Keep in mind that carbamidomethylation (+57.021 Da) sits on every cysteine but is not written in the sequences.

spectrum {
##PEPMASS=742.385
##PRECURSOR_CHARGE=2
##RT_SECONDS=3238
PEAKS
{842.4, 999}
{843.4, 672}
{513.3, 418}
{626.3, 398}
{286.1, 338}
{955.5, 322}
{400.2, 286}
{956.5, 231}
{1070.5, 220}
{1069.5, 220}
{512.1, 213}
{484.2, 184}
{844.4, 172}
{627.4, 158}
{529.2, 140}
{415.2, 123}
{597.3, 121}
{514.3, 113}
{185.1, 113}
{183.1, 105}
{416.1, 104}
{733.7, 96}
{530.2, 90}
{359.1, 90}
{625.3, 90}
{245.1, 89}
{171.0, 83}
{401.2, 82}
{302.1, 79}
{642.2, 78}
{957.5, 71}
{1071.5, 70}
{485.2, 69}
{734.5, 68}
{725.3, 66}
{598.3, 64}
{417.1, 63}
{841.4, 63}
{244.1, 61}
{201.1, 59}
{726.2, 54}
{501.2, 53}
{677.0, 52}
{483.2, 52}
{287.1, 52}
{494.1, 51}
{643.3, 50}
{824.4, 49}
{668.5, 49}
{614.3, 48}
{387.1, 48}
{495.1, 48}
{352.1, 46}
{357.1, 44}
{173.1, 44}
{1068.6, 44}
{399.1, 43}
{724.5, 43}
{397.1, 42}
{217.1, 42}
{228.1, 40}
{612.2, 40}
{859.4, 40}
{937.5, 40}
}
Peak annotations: y1+ +R(+10.01) = 185.1; y3+ +NT = 400.2; y4+ +I = 513.3; y5+ +I = 626.3; y7+ +TD = 842.4; y8+ +L = 955.5; y9+ +N = 1069.5; b2+ +IG = 171.0; b4+ +DE = 415.2; b5+ +N = 529.2; b6+ +L = 642.2; y7-H2O+ = 824.4; y8-H2O+ = 937.5; b4-H2O+ = 397.1; b5-NH3+ = 512.1; b6-NH3+ = 625.3; b7-H2O+ = 725.3; b8-NH3+ = 841.4; a4+ = 387.1; a5+ = 501.2; a6+ = 614.3; y2+ or b3+ = 286.1; y3+ isotope = 401.2; y4+ isotope = 514.3; y5+ isotope = 627.4; y7+ isotope = 843.4; y8+ isotope = 956.5
Top candidate: IGDENLTDIINTR(+10.01) (99%)
Molecular formula: C55[13C]6H104N14[15N]4O24
Calculated mass: 1482.7554 Da
Intensity explained: 67%
From protein: Glycerol-3-phosphate dehydrogenase [NAD(+)] 2, mitochondrial (GPD2, P41911)
Protein positions: 126-138
Measured neutral mass: 1482.755 Da
Order taken from the database: I1-G2, D3-E4, T7-D8, N11-T12

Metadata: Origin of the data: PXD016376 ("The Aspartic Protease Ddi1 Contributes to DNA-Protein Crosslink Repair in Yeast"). Derived from Saccharomyces cerevisiae. Sample conditions: material: chromatin fraction. Enzyme: trypsin. The instrument was Orbitrap Fusion, and the fragmentation method was HCD. Low-resolution MS/MS; allow 0.5 m/z on fragment masses.